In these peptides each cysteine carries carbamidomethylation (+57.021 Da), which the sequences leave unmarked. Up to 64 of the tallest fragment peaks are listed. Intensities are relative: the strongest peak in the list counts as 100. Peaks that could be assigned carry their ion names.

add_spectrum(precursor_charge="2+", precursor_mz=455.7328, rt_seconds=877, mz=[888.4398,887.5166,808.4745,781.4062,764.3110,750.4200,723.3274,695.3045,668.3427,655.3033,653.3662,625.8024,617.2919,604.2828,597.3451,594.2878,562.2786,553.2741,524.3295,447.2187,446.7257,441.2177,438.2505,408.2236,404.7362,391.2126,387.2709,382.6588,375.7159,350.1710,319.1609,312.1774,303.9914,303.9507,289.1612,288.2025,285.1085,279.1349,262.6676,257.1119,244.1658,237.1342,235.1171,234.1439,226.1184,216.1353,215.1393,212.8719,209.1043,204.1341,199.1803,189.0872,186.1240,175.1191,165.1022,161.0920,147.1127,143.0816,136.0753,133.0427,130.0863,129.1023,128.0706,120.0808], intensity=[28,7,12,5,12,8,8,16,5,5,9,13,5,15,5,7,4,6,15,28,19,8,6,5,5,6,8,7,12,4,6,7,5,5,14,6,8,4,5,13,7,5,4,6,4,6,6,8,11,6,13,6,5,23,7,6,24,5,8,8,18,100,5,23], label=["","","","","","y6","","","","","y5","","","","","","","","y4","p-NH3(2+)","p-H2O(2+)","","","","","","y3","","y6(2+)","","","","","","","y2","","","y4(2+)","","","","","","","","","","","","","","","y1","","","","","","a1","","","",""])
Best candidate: CPEHVLR, secure
Modified residues: only the fixed ones
Monoisotopic mass: 909.4491 Da
Precursor mass error: +2.2 ppm
Intensity explained: 21%
Backbone bonds with an ion: 6 of 6
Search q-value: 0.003
Protein: Surfeit locus protein 2 (SURF2, Q15527)
Organism: Homo sapiens
Observed mass: 909.451 Da
Stretches of unproven order: none

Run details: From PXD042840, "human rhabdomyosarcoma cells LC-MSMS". Organism: Homo sapiens. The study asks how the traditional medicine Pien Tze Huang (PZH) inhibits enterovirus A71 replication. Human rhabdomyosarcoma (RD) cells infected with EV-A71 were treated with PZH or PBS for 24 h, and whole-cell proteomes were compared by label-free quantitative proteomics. Sample details: run type: blank. Digestion protease: trypsin. Spectra were recorded on Q Exactive HF using HCD fragmentation.